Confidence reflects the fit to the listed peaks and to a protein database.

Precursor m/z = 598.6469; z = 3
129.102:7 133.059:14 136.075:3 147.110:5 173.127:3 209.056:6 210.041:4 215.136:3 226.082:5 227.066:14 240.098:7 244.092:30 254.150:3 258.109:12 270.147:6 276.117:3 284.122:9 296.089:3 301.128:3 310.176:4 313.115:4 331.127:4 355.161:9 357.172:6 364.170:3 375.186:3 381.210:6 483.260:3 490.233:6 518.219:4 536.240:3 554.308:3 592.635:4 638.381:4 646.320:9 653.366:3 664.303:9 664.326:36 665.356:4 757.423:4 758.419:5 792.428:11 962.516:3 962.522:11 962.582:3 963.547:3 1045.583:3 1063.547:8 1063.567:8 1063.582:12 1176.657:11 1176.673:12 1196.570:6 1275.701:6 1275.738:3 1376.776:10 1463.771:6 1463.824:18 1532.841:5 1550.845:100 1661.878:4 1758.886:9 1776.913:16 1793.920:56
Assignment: DQSSTVLTGLKPGEAYK (confidence 99%)
Chemical formula: C78H128N20O28
Monoisotopic mass: 1792.9207 Da
Error: -1.0 ppm
Share of listed intensity explained: 70%
Cleavages seen: 12 of 16
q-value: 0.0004
Order not fixed by the main ion series: D1-Q2, G9-L10, P12-E14
Peaks accounted for: {"y1-H2O": 129.102, "Y immonium": 136.075, "y1": 147.110, "b2-H2O": 226.082, "b2-NH3": 227.066, "internal GEA-H2O": 240.098, "b2": 244.092, "internal GEA": 258.109, "internal SST": 276.117, "internal PGE": 284.122, "y2": 310.176, "b3-H2O": 313.115, "b3": 331.127, "internal PGEA": 355.161, "internal SSTV": 375.186, "y3": 381.210, "parent-H2O^3": 592.635, "y12^2": 638.381, "y6-H2O": 646.320, "y6": 664.326, "y7": 792.428, "y9": 962.522, "y10-H2O": 1045.583, "y10": 1063.582, "y11": 1176.657, "y12": 1275.738, "y13": 1376.776, "y14": 1463.824, "y15-H2O": 1532.841, "y15": 1550.845, "y16-NH3": 1661.878, "parent": 1793.920}

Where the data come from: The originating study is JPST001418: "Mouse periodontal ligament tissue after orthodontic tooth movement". Sample origin: Mus musculus. Recorded for this sample: strain: C57BL/6J; material: periodontal ligament, distal side (tension); treatment: none (contralateral control molar); time: 14 days. Proteolysis: trypsin. What were the spectra measured on? TripleTOF 5600.